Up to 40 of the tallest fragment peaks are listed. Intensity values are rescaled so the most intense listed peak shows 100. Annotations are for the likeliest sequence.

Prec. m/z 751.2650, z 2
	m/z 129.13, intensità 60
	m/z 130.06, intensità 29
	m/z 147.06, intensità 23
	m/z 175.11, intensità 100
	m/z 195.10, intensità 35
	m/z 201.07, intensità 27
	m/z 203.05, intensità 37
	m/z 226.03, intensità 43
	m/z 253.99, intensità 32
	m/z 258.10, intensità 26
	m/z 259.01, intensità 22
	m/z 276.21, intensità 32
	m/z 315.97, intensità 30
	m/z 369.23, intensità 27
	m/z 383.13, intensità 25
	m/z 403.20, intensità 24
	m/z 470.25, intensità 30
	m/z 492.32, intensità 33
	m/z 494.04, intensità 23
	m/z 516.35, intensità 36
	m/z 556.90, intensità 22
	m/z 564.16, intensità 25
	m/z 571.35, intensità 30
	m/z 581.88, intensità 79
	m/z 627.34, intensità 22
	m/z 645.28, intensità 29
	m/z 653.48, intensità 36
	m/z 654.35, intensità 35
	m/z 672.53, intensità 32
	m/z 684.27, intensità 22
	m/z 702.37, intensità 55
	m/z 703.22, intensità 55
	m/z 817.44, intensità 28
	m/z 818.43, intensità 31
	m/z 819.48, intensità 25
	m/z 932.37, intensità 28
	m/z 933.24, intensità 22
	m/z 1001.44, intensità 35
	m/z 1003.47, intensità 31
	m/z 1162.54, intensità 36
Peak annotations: 369.23 y3 +GHR, 516.35 y4 +F, 645.28 y5 +E, 817.44 y7 +GD, 932.37 y8 +D, 203.05 b2 +SD, 403.20 b4 +AE, 627.34 y5-H2O, 1001.44 y9-H3PO4, 175.11 y1 or a2, 702.37 precursor-H3PO4^2+
Shortlist:
1. SDAES(ph)DGDEFGHR	near certain, 98%
PTMs: phosphorylation on S5; Chemical formula: C56H81N18O29P; Mass error: +0.0 ppm; Explained intensity: 31%; Bonds covered: 7 of 12; Organism: Mus musculus; Observed mass: 1500.515 Da

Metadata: The sample is from Mus musculus. MS/MS acquired on Orbitrap Fusion Lumos. The fragment scans are low resolution (about ±0.5 m/z).